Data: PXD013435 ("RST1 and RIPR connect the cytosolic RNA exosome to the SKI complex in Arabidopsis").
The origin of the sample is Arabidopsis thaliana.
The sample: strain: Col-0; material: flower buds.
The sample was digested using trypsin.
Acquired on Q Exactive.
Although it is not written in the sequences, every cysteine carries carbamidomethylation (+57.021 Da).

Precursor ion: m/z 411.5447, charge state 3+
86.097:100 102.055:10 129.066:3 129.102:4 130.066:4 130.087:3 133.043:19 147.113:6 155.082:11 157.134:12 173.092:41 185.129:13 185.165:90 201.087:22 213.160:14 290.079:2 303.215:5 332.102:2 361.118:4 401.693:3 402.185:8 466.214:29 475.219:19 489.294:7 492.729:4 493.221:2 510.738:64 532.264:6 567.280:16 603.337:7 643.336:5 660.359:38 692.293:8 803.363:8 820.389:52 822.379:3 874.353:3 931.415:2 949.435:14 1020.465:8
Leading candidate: VIAECGNWRK (99%)
Molecular formula: C53H85N17O15S | Monoisotopic mass: 1231.6132 Da | Precursor mass error: -0.7 ppm | Share of listed intensity explained: 93% | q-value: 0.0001 | Organism: Arabidopsis thaliana
Explained peaks:
m/z 147.113: y1
m/z 303.215: y2
m/z 489.294: y3
m/z 603.337: y4
m/z 660.359: y5
m/z 820.389: y6
m/z 949.435: y7
m/z 475.219: y7 2+
m/z 1020.465: y8
m/z 510.738: y8 2+
m/z 567.280: y9 2+
m/z 213.160: b2
m/z 129.102: y1-H2O
m/z 130.087: y1-NH3
m/z 643.336: y5-NH3
m/z 803.363: y6-NH3
m/z 402.185: y6-NH3 2+
m/z 931.415: y7-H2O
m/z 466.214: y7-H2O 2+
m/z 185.165: a2
m/z 157.134: IA-CO internal
m/z 173.092: AE-CO internal
m/z 185.129: IA internal
m/z 201.087: AE internal
m/z 290.079: EC internal
m/z 332.102: CGN internal
m/z 361.118: AEC internal
m/z 86.097: immonium L/I
m/z 102.055: immonium E
m/z 133.043: immonium C(cam)